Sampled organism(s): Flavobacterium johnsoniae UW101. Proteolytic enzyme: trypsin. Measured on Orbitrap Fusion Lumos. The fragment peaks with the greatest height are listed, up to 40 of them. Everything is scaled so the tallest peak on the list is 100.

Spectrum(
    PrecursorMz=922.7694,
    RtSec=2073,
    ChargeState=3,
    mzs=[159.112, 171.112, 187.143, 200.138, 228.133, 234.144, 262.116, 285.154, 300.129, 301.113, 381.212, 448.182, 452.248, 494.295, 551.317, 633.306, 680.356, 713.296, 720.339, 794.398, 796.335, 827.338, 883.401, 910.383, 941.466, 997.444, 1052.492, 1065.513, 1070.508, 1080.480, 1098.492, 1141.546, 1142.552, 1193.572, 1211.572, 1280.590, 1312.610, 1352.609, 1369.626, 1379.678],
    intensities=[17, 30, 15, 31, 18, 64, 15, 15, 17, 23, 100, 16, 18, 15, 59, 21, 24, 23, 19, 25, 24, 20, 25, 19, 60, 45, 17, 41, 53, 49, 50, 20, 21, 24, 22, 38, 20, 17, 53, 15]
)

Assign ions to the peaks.
234.14 y2+, 381.21 y3+, 494.30 y4+, 551.32 y5+, 680.36 y6+, 794.40 y7+, 941.47 y8+, 1070.51 y9+, 1141.55 y10+, 1312.61 y12+, 1369.63 y13+, 171.11 b2+, 285.15 b3+, 633.31 b6+, 720.34 b7+, 883.40 b8+, 997.44 b9+, 1098.49 b10+, 1211.57 b11+, 1052.49 y9-H2O+, 1352.61 y13-NH3+, 1080.48 b10-H2O+, 1280.59 b12-H2O+, 200.14 int(IN-CO), 228.13 int(IN), 262.12 int(FN), 300.13 int(GGNA), 301.11 int(NEG), 448.18 int(FNEG), 713.30 int(PNHSYN), 1142.55 y10+ iso1

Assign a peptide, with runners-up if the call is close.
GINPNHSYNTISVGGNAEFNEGIFSK (very strong, 99%)

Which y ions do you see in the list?
y2, y3, y4, y5, y6, y7, y8, y9, y10, y12 and y13.

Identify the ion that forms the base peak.
Peak at m/z 381.212, assigned y3+: the last 3 residues (FSK), charge 1+.

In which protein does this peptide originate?
TonB-dependent receptor (Fjoh_2248, A5FHN6), residues 206 to 231.

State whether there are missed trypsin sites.
No, none.